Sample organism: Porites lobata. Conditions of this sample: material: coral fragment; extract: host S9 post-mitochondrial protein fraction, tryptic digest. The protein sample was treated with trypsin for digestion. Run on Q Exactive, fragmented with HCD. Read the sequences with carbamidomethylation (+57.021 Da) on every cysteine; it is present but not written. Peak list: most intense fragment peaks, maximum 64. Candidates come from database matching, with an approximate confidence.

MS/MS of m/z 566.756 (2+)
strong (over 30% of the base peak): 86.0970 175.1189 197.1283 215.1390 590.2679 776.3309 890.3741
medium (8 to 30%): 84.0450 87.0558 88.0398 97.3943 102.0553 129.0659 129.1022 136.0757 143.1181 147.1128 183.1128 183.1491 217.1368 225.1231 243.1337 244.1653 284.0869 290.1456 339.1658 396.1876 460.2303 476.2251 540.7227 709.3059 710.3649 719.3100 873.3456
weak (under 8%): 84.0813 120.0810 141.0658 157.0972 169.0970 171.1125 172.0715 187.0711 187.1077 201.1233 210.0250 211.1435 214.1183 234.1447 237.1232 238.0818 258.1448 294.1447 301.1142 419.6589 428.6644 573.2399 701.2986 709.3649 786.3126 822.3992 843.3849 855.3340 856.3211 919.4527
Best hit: ELNGENWDR (confident)
Formula: C47H69N15O18
Share of listed intensity explained: 61%
Cleavages seen: 7 of 8
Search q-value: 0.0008
Neutral mass: 1131.497 Da
Fragment matches: [(84.0450, "immonium E-18"), (86.0970, "immonium L/I"), (87.0558, "immonium N"), (88.0398, "immonium D"), (102.0553, "a1"), (172.0715, "internal NG"), (175.1189, "y1"), (187.0711, "internal GE"), (215.1390, "a2"), (225.1231, "b2-18"), (243.1337, "b2"), (290.1456, "y2"), (301.1142, "internal NGE"), (339.1658, "b3-18"), (396.1876, "b4-18"), (476.2251, "y3"), (573.2399, "y4-17"), (590.2679, "y4"), (701.2986, "y5-18"), (719.3100, "y5"), (776.3309, "y6"), (873.3456, "y7-17"), (890.3741, "y7")]